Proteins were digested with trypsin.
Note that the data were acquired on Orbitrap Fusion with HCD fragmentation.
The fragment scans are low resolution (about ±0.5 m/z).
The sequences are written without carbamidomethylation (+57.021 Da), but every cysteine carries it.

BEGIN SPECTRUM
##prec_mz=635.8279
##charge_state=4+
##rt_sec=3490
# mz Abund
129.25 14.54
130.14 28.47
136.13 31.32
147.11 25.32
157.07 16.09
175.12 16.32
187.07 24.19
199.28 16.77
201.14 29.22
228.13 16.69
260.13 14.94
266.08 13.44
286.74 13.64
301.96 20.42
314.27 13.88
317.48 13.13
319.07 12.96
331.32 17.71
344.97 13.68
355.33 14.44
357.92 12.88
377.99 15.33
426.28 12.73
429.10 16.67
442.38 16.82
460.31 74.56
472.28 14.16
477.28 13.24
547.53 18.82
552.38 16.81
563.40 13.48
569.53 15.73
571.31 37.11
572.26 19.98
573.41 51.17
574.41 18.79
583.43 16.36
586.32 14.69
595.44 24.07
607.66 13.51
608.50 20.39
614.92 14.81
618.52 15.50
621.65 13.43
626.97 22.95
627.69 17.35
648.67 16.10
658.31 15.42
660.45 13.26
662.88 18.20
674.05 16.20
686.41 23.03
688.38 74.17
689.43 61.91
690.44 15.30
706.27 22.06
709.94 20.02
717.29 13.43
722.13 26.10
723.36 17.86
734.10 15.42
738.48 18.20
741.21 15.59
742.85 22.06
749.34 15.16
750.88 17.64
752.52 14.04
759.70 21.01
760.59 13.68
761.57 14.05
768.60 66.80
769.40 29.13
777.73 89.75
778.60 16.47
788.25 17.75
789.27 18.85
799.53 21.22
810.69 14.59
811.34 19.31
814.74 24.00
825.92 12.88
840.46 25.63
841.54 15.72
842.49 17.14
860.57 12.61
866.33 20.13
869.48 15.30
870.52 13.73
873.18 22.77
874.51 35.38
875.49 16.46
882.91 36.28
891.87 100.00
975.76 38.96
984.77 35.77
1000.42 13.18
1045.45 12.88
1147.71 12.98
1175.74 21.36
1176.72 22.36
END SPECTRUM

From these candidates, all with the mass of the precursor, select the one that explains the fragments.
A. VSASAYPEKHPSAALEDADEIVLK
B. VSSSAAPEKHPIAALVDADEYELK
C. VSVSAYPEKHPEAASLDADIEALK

Answer: C
Compare the matched b and y ions: 15 for A, 12 for B and 27 for C.

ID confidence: 99%
Fragment ions: b(17)++ at 891.87 | b(15)++ at 777.73 | y(4) at 460.31 | y(6) at 688.38 | b(15)-H2O++ at 768.60 | y(5) at 573.41 | b(17)-H2O++ or b(17)-NH3++ at 882.91 | b(19)++ at 984.77 | y(8) at 874.51 | Imm-Y at 136.13 | y(1)-NH3 at 130.14 | y(14)++ at 722.13 | y(1) at 147.11 | b(2) at 187.07 | b(7)-H2O at 686.41 | y(5) M+1 at 574.41 | b(12)++ at 662.88 | y(3) at 331.32 | y(8) M+1 at 875.49 | b(14)++ at 734.10 | y(2) at 260.13 | b(5)-H2O at 426.28